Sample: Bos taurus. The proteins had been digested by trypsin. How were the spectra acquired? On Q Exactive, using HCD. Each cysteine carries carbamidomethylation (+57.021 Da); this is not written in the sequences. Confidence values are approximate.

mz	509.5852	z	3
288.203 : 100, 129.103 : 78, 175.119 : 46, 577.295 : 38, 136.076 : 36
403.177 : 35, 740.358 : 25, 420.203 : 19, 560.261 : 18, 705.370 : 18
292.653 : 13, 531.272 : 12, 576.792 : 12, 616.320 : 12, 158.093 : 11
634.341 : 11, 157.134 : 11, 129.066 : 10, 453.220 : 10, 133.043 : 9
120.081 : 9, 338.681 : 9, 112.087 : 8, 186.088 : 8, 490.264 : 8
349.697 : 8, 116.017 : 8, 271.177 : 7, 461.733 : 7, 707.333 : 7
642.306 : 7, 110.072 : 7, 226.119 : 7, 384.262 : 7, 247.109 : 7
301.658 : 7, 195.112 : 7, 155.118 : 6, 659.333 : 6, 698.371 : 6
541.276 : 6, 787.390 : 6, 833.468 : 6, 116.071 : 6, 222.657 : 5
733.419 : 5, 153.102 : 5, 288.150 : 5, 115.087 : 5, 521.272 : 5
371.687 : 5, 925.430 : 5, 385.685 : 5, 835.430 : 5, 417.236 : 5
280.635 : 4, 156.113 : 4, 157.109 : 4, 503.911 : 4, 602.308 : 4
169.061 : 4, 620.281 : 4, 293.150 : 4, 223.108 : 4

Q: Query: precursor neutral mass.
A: Subtract 1.00728 from the m/z and multiply the result by 3: 1525.734 Da.

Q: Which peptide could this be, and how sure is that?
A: RMDKAGQYSSDLR
How sure: high, 99%

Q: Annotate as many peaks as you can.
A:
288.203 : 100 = y2, 129.103 : 78 = ?, 175.119 : 46 = y1, 577.295 : 38 = y5, 136.076 : 36 = immonium Y
403.177 : 35 = b3, 740.358 : 25 = y6, 420.203 : 19 = ?, 560.261 : 18 = ?, 705.370 : 18 = ?
292.653 : 13 = b5-H2O++, 531.272 : 12 = b4, 576.792 : 12 = ?, 616.320 : 12 = ?, 158.093 : 11 = y1-NH3
634.341 : 11 = ?, 157.134 : 11 = ?, 129.066 : 10 = internal AG, 453.220 : 10 = ?, 133.043 : 9 = ?
120.081 : 9 = ?, 338.681 : 9 = ?, 112.087 : 8 = immonium R-NH3, 186.088 : 8 = internal GQ, 490.264 : 8 = y4
349.697 : 8 = ?, 116.017 : 8 = ?, 271.177 : 7 = y2-NH3, 461.733 : 7 = ?, 707.333 : 7 = ?
642.306 : 7 = b6-NH3, 110.072 : 7 = ?, 226.119 : 7 = ?, 384.262 : 7 = ?, 247.109 : 7 = ?
301.658 : 7 = b5++, 195.112 : 7 = ?, 155.118 : 6 = ?, 659.333 : 6 = b6, 698.371 : 6 = ?
541.276 : 6 = ?, 787.390 : 6 = b7, 833.468 : 6 = ?, 116.071 : 6 = ?, 222.657 : 5 = ?
733.419 : 5 = ?, 153.102 : 5 = ?, 288.150 : 5 = b2, 115.087 : 5 = ?, 521.272 : 5 = ?
371.687 : 5 = ?, 925.430 : 5 = y8, 385.685 : 5 = b7-NH3++, 835.430 : 5 = ?, 417.236 : 5 = ?
280.635 : 4 = y5-NH3++, 156.113 : 4 = ?, 157.109 : 4 = y1-H2O, 503.911 : 4 = prec-NH3+++, 602.308 : 4 = b5
169.061 : 4 = ?, 620.281 : 4 = b11++, 293.150 : 4 = ?, 223.108 : 4 = ?

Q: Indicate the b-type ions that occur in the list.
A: b2, b3, b4, b5, b6, b7 and b11.